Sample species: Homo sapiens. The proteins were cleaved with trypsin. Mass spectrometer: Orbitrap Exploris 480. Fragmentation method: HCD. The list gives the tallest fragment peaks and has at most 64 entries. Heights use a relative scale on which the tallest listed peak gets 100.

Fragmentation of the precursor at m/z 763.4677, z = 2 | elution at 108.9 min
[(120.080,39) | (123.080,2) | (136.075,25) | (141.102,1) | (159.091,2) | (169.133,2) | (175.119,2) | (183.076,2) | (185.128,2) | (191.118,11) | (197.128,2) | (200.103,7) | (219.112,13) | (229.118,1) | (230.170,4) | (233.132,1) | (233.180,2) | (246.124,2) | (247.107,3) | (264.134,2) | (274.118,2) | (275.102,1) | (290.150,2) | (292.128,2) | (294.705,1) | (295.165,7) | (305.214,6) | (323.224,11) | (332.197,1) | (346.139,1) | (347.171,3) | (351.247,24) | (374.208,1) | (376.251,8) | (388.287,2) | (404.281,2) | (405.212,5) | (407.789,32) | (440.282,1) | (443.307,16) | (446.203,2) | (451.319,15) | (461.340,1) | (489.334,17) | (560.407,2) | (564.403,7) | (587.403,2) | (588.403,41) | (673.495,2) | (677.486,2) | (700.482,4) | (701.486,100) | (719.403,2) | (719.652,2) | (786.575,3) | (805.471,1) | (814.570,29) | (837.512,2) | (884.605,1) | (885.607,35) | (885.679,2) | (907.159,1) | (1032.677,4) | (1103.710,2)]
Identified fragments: Imm-F (120.080); Imm-Y (136.075); int. IA (185.128); int. AF-CO (191.118); int. AQ (200.103); int. AF (219.112); int. QY-CO (264.134); int. AFA (290.150); int. QY (292.128); y2 (295.165); whole tag (305.214); int. IAF (332.197); int. FAQ (347.171); b1 (376.251); y3-H2O (405.212); a2 (461.340); b2 (489.334); a3 (560.407); b3 (588.403); a4 (673.495); b4 (701.486); a5 (786.575); b5 (814.570); b6 (885.607); b7 (1032.677); b8 (1103.710)
Putative peptide: (tmtpro)-ALVLIAFAQYL
ID confidence: very high, 99%
PTMs: a TMTpro tag on the N-terminus
Elemental formula: C69[13C]7H121N13[15N]2O17
Calculated mass: 1524.9240 Da
Intensity explained: 69%
Bonds covered: 9 of 10
From protein: Albumin (ALB, P02768)
Species: Homo sapiens
Observed mass: 1524.921 Da